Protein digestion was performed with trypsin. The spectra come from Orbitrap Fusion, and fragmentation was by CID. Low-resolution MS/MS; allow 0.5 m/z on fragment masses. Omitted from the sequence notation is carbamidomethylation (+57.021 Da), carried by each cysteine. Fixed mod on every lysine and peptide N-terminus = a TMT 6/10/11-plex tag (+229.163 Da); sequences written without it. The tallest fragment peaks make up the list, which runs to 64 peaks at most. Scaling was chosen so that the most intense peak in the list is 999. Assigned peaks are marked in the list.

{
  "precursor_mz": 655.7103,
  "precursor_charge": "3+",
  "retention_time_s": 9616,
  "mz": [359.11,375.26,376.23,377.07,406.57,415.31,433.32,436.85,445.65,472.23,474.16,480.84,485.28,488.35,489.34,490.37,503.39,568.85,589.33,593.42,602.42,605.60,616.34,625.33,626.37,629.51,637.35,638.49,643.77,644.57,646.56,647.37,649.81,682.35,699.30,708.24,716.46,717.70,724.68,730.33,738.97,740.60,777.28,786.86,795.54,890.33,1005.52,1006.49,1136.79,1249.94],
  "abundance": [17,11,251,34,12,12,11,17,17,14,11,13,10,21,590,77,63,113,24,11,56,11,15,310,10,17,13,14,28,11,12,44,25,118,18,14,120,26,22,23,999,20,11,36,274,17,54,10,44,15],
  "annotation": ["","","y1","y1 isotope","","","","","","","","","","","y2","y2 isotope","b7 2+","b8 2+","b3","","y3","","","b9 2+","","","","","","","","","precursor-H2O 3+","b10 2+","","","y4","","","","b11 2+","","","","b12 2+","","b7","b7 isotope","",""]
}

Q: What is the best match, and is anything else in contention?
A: EVMSTLDMLNILK
P(correct): 99%
Could also be: n/a

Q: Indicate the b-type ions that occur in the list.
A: b3, b7, b8, b9, b10, b11 and b12.

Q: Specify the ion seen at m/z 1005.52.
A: What appears at m/z 1005.52 is b7, namely the first 7 residues (EVMSTLD), charge 1+.